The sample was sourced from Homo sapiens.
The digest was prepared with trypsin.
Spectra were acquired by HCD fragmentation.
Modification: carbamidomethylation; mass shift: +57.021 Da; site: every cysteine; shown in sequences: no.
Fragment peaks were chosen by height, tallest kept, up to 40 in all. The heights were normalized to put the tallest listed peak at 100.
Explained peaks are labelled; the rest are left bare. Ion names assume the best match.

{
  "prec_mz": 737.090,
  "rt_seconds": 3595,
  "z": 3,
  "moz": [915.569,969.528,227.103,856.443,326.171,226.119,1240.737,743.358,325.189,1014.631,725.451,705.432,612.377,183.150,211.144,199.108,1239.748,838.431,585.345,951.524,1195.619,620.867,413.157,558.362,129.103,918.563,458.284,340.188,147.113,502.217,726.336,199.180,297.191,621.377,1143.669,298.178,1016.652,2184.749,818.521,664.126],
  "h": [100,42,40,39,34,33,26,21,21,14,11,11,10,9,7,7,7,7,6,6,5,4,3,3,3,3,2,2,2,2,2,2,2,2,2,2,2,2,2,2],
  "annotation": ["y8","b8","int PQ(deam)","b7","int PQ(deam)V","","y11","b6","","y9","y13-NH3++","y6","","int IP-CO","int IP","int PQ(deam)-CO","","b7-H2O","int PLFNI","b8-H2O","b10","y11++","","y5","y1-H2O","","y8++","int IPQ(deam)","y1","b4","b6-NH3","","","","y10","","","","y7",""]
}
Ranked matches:
1. DEKEQLIIPQ(deam)VPLFNILAK (almost certain)
Molecular formula: C103H169N23O30
Monoisotopic mass: 2208.2406 Da
Bonds covered: 11 of 18
Protein's organism: Homo sapiens
Residues the ladder does not order: D1-E4, Q5-L6, N15-A18